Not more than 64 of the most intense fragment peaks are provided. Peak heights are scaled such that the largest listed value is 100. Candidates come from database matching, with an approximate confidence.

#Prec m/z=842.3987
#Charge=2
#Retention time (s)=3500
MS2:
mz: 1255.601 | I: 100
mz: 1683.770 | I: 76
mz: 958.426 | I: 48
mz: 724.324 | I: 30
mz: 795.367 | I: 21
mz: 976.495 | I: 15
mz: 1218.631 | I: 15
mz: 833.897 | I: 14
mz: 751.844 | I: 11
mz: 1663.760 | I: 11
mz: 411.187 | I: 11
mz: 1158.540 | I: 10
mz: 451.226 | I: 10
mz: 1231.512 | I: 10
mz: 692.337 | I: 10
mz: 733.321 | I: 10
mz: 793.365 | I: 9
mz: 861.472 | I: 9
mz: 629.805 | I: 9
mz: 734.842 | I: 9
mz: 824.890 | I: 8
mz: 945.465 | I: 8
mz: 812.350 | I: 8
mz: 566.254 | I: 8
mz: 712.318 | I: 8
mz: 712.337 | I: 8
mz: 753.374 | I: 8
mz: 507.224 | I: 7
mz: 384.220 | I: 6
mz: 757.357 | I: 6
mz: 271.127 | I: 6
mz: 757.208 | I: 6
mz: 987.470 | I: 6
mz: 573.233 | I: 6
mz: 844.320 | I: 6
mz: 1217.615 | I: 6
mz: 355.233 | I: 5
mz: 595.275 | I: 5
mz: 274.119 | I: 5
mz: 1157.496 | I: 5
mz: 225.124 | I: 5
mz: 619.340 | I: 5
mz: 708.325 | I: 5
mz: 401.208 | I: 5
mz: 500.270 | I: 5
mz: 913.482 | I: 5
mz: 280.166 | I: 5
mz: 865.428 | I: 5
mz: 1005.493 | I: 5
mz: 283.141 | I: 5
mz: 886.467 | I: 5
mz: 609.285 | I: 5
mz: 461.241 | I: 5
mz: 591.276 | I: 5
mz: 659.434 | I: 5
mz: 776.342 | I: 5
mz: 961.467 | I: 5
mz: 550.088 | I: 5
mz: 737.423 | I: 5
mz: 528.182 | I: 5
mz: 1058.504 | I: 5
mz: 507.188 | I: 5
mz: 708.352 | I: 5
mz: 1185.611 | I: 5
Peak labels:
  1255.601 y11
  958.426 y8
  724.324 y6
  795.367 y7
  411.187 b4-H2O
  1158.540 y10
  451.226 y3
  566.254 y4
  225.124 b2-H2O
  609.285 b6-H2O
  461.241 internal-PTVY
  708.352 b7-H2O
Sequence: ELGEPTVYATGDFER (prob. 0.99)
Chemical formula: C74H110N18O27
Calculated mass: 1682.7788 Da
Share of listed intensity explained: 38%
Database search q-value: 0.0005
Precursor neutral mass: 1682.783 Da

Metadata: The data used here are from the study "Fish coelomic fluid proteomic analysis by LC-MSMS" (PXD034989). Digestion of the proteins employed trypsin. Recorded on timsTOF Pro.